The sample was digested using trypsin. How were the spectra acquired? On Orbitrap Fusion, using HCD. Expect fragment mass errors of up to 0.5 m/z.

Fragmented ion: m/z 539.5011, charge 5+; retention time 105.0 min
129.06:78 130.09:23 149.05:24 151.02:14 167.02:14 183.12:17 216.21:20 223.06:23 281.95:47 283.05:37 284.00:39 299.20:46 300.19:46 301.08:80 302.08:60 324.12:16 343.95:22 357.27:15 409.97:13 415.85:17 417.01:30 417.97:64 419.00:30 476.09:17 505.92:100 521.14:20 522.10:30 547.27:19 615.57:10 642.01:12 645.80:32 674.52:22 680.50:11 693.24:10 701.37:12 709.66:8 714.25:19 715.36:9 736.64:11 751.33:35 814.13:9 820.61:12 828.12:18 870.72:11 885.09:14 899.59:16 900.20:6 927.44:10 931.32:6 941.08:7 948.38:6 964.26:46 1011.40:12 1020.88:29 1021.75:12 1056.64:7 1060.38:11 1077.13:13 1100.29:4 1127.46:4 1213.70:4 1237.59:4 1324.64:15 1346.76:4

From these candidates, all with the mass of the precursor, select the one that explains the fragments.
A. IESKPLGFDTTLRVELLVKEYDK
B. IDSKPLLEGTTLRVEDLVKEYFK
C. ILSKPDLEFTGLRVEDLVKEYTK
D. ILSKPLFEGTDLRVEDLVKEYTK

Which one? B, IDSKPLLEGTTLRVEDLVKEYFK. Matched b and y ion counts: 3 for A, 14 for B, 8 for C and 6 for D.

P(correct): 0.99
Annotated peaks: y5 at 714.25 | y13²⁺ at 820.61 | y15²⁺ at 899.59 | y16²⁺ at 964.26 | y17²⁺ at 1020.88 | y18²⁺ at 1077.13 | b4²⁺ at 223.06 | b17²⁺ at 941.08 | y1-H2O at 129.06 | y11³⁺ or b13³⁺ at 476.09 | y5 M+1 at 715.36